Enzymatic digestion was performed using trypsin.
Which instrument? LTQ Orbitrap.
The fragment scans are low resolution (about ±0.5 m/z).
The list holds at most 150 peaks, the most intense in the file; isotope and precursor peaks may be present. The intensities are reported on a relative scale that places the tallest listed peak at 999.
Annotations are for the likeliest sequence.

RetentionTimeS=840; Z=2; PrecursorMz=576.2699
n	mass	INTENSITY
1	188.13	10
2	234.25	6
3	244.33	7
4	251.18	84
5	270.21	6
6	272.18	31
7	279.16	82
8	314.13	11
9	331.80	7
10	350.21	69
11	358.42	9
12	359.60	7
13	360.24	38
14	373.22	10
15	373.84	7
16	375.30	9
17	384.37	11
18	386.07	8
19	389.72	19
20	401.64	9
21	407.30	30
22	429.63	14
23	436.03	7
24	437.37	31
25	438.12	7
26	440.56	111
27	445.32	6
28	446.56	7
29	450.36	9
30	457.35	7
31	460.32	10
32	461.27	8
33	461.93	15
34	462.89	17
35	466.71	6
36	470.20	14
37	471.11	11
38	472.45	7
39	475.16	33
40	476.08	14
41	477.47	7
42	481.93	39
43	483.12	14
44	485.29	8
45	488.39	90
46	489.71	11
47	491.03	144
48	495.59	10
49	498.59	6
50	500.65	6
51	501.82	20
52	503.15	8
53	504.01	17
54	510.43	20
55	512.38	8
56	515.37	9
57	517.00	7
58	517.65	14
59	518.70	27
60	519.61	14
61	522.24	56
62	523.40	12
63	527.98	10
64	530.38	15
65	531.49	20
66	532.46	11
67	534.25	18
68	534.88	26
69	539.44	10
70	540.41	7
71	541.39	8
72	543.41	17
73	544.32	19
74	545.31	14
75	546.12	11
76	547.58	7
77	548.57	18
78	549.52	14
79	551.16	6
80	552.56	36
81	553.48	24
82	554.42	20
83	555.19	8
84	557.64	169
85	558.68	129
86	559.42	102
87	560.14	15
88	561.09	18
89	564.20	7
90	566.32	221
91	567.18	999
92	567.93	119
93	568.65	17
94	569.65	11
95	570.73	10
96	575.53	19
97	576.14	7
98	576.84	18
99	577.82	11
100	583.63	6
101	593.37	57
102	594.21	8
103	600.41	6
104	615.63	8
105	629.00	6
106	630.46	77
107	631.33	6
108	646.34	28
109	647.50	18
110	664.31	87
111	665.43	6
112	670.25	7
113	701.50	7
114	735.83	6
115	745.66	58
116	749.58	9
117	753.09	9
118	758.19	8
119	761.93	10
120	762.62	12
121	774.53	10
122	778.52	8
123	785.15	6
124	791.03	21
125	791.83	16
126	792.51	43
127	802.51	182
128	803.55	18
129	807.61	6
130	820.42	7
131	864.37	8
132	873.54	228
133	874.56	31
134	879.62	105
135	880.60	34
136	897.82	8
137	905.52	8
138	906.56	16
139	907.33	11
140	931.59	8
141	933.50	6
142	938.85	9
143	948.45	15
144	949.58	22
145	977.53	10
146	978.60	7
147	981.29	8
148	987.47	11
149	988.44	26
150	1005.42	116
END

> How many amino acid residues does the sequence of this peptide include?
It contains 11 residues.

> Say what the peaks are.
360.24 y3; 488.39 y4; 559.42 y5; 630.46 y6; 802.51 y8; 873.54 y9; 437.37 y9(2+); 279.16 b2; 350.21 b3; 407.30 b4; 522.24 b5; 593.37 b6; 664.31 b7; 792.51 b8; 1005.42 b10; 646.34 b7-H2O; 988.44 b10-NH3; 251.18 a2; 567.18 parent-H2O(2+); 523.40 b5+i; 594.21 b6+i; 631.33 y6+i; 665.43 b7+i; 803.55 y8+i; 874.56 y9+i

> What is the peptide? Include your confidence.
DYAGDAAQNVK (99%)

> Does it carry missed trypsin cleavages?
No, none.

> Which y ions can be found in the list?
y3, y4, y5, y6, y8 and y9.

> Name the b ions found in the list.
b2, b3, b4, b5, b6, b7, b8 and b10.